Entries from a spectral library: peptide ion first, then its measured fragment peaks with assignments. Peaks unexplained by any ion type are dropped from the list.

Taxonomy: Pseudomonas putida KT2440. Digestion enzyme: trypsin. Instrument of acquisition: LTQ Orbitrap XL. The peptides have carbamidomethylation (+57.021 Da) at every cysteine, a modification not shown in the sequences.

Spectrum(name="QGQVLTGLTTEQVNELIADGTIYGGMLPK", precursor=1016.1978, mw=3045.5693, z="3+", mz=np.array([244.093, 244.165, 314.145, 332.145, 357.249, 413.213, 526.295, 602.334, 765.396, 797.452, 878.484, 1036.548, 1151.574, 1222.613, 1256.643, 1335.685, 1355.709]), intensity=np.array([146, 906, 128, 59, 148, 71, 151, 228, 481, 332, 127, 395, 524, 999, 203, 409, 61]), assignment=["internal NE", "y(2)+", "b(3)+", "internal TTE", "y(3)+", "b(4)+", "b(5)+", "y(6)+", "y(7)+", "b(8)+", "y(8)+", "y(10)+", "y(11)+", "y(12)+", "b(12)+", "y(13)+", "b(13)+"])
Match confidence: 99%

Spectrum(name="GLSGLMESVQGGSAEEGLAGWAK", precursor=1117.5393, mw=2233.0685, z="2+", mz=np.array([218.150, 400.256, 428.246, 461.251, 532.286, 702.390, 831.437, 960.479, 1031.509, 1175.574, 1232.589, 1343.617, 1360.650, 1459.717, 1546.749, 1675.783]), intensity=np.array([44, 160, 91, 321, 305, 216, 92, 73, 80, 222, 999, 432, 639, 306, 542, 341]), assignment=["y(2)+", "a(5)+", "b(5)+", "y(4)+", "y(5)+", "y(7)+", "y(8)+", "y(9)+", "y(10)+", "y(12)+", "y(13)+", "y(14)-NH3+", "y(14)+", "y(15)+", "y(16)+", "y(17)+"])
Match confidence: 99%

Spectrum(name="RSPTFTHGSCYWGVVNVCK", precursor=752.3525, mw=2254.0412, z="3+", mz=np.array([307.142, 442.719, 486.240, 566.254, 647.790, 690.350, 769.336, 775.416, 818.866, 925.433, 961.497]), intensity=np.array([889, 224, 100, 266, 94, 358, 999, 623, 663, 212, 244]), assignment=["y(2)+", "b(8)++", "b(9)++", "b(10)++", "b(11)++", "b(6)+", "b(13)++", "y(7)+", "b(14)++", "b(16)++", "y(8)+"])
Match confidence: 99%

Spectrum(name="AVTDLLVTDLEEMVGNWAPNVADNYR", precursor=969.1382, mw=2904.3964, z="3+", mz=np.array([330.166, 338.183, 387.184, 452.225, 472.278, 474.730, 500.269, 567.252, 595.340, 613.352, 638.289, 712.415, 737.352, 851.399, 931.432, 948.450, 1019.485, 1205.572, 1299.655, 1319.601, 1359.614, 1376.628]), intensity=np.array([31, 14, 55, 101, 14, 160, 131, 32, 14, 188, 170, 84, 16, 14, 13, 999, 360, 91, 30, 14, 29, 188]), assignment=["internal TDL", "y(2)+", "b(4)+", "y(3)+", "a(5)+", "y(8)++", "b(5)+", "y(4)+", "b(6)-H2O+", "b(6)+", "y(5)+", "b(7)+", "y(6)+", "y(7)+", "y(8)-NH3+", "y(8)+", "y(9)+", "y(10)+", "b(12)+", "y(11)+", "y(12)-NH3+", "y(12)+"])
Match confidence: 99%

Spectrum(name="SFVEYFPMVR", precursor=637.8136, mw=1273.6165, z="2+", mz=np.array([120.081, 136.075, 175.119, 201.123, 207.112, 229.118, 235.107, 334.175, 502.280, 649.346, 812.409, 941.454, 1040.524]), intensity=np.array([305, 303, 129, 158, 999, 197, 839, 85, 359, 333, 542, 630, 251]), assignment=["F immonium", "Y immonium", "y(1)+", "internal VE-CO", "a(2)+", "internal VE", "b(2)+", "b(3)+", "y(4)+", "y(5)+", "y(6)+", "y(7)+", "y(8)+"])
Match confidence: 99%